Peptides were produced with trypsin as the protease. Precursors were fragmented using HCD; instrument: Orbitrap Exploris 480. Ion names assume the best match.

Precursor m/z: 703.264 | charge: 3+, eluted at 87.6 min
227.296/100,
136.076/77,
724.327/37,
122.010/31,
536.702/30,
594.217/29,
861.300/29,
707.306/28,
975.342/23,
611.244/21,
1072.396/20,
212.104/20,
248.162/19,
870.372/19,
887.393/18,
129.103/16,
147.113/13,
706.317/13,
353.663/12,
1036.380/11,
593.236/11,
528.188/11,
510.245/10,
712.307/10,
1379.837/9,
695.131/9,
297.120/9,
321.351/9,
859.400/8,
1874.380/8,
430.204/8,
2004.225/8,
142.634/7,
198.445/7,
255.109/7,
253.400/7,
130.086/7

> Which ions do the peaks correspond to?
147.113,y1
248.162,y2
510.245,y4
712.307,y6
861.300,y7
975.342,y8
1072.396,y9
536.702,y9^2
611.244,b5
724.327,b6
887.393,b7
1036.380,b8
129.103,y1-H2O
130.086,y1-NH3
528.188,y9-NH3^2
593.236,b5-H2O
594.217,b5-NH3
297.120,b5-H2O^2
706.317,b6-H2O
707.306,b6-NH3
353.663,b6-H2O^2
870.372,b7-NH3
859.400,a7
212.104,int(PN)
136.076,imm Y

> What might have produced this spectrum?
QETHDLYC(mmts)PNC(mmts)DSC(mmts)ITK
Confidence in the match: 0.99

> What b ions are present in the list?
b5, b6, b7 and b8.

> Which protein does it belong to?
Membrane protein of ER body-like protein (MEBL, Q8LPT3), residues 207 to 223; it is shared, with other genes numbering 4.